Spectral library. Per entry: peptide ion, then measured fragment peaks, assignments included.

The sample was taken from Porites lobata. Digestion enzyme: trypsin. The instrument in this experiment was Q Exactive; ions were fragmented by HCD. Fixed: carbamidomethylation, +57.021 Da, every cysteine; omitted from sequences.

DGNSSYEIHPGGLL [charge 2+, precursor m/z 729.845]
110.072 196 immonium H
120.081 428
129.102 110
132.102 118 y1+
133.061 108
136.076 431 immonium Y
145.061 144 a2+
147.113 136
157.061 98
157.133 94
159.092 91
172.072 226 internal GN
173.056 432 b2+
175.119 188
185.128 164
197.056 92
202.082 180 internal NS
210.025 145
226.118 104
235.119 197 internal HP
244.165 137
249.123 269
259.104 109 a3+
269.088 283 b3-H2O+
274.187 115
276.065 291
277.118 406
287.098 490 b3+
297.192 149
298.140 132
311.098 116
325.187 289 internal PGGL
329.109 198
356.120 175 b4-H2O+
374.131 308 b4+
380.120 98
380.146 92 internal SYE
380.193 148 internal EIH
389.147 94
398.131 119
408.115 142
425.141 105
426.124 150
443.153 101 b5-H2O+
444.135 102 b5-NH3+
456.282 999 y5+
474.230 95
543.257 178 internal YEIH
575.329 196
593.341 390 y6+
630.287 170
706.424 297 y7+
717.323 150
813.361 115
817.458 109 y8-H2O+
835.467 381 y8+
884.392 184
954.471 132
998.530 640 y9+
1051.522 144
1070.472 136
1083.475 87
1085.562 524 y10+
1172.596 297 y11+
Certainty: 0.99

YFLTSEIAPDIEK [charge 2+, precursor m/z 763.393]
120.081 339 immonium F
129.102 53 y1-H2O+
130.086 35 y1-NH3+
136.076 447 immonium Y
147.113 67 y1+
187.144 59 internal LT-CO
197.128 28 internal LT-H2O
199.180 67
201.123 23
207.112 35
210.025 48
211.144 23
213.087 55 internal PD
215.139 105 internal LT
217.082 37 internal SE
227.175 30
233.165 85 internal FL-CO
235.107 35
243.134 27 internal EI
258.144 49 y2-H2O+
261.160 78 internal FL
274.119 32
276.155 75 y2+
283.144 999 a2+
296.197 23
300.119 29
311.139 793 b2+
314.208 38
326.171 67 internal PDI
330.165 39 internal SEI
332.196 23
334.177 23
344.197 44 internal FLT-H2O
362.207 40 internal FLT
385.255 23
389.239 76 y3+
397.207 27 internal IAPD
401.203 23 internal SEIA
413.203 28
424.222 88 b3+
431.215 27 internal LTSE
455.213 72 internal PDIE
468.238 78
469.241 118
502.250 27
507.257 38 b4-H2O+
525.271 48 b4+
526.250 32
583.307 26 y5-H2O+
601.319 563 y5+
672.356 365 y6+
723.333 22 b6-H2O+
785.440 224 y7+
896.468 31 y8-H2O+
907.453 40 b8-H2O+
914.483 98 y8+
964.472 99
990.524 32
1001.514 288 y9+
1063.541 27
1084.543 22 y10-H2O+
1102.561 338 y10+
1215.646 197 y11+
1297.632 28
Certainty: 0.99